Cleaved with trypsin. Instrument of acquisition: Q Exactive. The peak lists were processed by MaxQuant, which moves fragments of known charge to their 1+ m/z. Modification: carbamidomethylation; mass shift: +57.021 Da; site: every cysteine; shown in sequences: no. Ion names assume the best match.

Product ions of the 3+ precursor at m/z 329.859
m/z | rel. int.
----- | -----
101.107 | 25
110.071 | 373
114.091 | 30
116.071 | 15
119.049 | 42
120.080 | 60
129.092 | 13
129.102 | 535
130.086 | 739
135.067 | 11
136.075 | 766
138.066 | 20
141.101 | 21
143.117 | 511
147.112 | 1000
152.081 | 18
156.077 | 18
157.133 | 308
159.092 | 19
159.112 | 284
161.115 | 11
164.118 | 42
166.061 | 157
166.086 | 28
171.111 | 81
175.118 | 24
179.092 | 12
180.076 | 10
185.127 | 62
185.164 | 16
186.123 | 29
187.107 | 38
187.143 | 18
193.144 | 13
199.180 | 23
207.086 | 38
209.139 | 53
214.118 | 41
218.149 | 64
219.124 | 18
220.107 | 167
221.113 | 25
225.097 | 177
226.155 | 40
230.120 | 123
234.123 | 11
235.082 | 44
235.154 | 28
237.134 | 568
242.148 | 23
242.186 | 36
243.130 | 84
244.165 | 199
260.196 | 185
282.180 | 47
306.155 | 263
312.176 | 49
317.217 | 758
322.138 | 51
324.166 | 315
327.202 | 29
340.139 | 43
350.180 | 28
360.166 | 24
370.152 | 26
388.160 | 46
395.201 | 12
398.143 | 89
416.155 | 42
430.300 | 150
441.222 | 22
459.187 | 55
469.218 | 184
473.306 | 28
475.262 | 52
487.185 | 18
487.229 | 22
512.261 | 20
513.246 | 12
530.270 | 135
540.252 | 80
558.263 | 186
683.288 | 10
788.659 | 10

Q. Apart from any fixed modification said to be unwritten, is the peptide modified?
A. No.

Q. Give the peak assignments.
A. [(147.112, "y(1) +K"), (260.196, "y(2) +L"), (317.217, "y(3) +G"), (159.112, "y(3)^2"), (430.300, "y(4) +I"), (237.134, "b(2) +VH"), (324.166, "b(3) +S"), (487.229, "b(4) +Y"), (558.263, "b(5) +A"), (129.102, "y(1)-18"), (130.086, "y(1)-17"), (242.186, "y(2)-18"), (219.124, "b(2)-18"), (306.155, "b(3)-18"), (469.218, "b(4)-18"), (540.252, "b(5)-18"), (209.139, "a(2)"), (530.270, "a(5)"), (143.117, "int(IG-28)"), (157.133, "int(AI-28)"), (171.111, "int(IG)"), (185.127, "int(AI)"), (207.086, "int(HS-18)"), (225.097, "int(HS)"), (242.148, "int(AIG)"), (322.138, "int(SYA)"), (370.152, "int(HSY-18)"), (388.160, "int(HSY)"), (101.107, "imm K"), (110.071, "imm H"), (136.075, "imm Y")]

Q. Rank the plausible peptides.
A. VHSYAIGLK
Match probability: 99%